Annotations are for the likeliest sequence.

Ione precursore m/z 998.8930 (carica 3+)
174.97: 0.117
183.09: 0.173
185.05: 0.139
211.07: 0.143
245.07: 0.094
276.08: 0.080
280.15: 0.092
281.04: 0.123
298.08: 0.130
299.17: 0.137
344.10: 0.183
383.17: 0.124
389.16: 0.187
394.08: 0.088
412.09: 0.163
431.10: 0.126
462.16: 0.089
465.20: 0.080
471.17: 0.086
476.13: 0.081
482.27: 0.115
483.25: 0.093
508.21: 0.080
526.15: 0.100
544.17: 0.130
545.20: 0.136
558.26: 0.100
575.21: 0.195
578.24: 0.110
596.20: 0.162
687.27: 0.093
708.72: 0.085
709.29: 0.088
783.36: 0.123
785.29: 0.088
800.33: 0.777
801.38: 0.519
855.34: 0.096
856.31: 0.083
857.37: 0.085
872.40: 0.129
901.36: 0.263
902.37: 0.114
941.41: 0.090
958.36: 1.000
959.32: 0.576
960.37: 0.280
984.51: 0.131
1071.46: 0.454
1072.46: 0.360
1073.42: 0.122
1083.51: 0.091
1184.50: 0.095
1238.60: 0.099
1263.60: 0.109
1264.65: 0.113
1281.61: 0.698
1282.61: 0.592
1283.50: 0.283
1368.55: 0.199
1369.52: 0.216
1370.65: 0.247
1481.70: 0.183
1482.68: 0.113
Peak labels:
  174.97 y1
  389.16 y3
  575.21 y5
  800.33 y7
  901.36 y8
  958.36 y9
  1071.46 y10
  1184.50 y11
  1281.61 y12
  1368.55 y13
  1481.70 y14
  185.05 b2
  596.20 b6
  709.29 b7
  984.51 b9
  1083.51 b10
  857.37 b16^2+
  941.41 y9-NH3
  1263.60 y12-H2O
  855.34 y16-H2O^2+
  281.04 b3-H2O
  465.20 b5-H2O
  578.24 b6-H2O
  801.38 y7 13C
  902.37 y8 13C
  959.32 y9 13C
  1072.46 y10 13C
  1282.61 y12 13C
  1482.68 y14 13C
Leading candidate: AINPSIIFQVSPFVISPILGTPQGETIR (99%)
Theoretical neutral mass: 2993.6590 Da; Share of listed intensity explained: 63%; Bonds covered: 16 of 27; Protein's organism: Trichodesmium erythraeum; Observed mass: 2993.657 Da; Residues whose order the peaks leave open: A1-I2, N3-I6, F8-Q9, S11-V14, P22-Q23, G24-E25, T26-I27

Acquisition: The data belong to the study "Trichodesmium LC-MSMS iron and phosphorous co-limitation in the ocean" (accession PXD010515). Organism(s): Trichodesmium erythraeum IMS101. The sample: strain: IMS101. Digest: trypsin. Acquisition instrument: Orbitrap Fusion. Fragment m/z values are accurate only to about 0.5.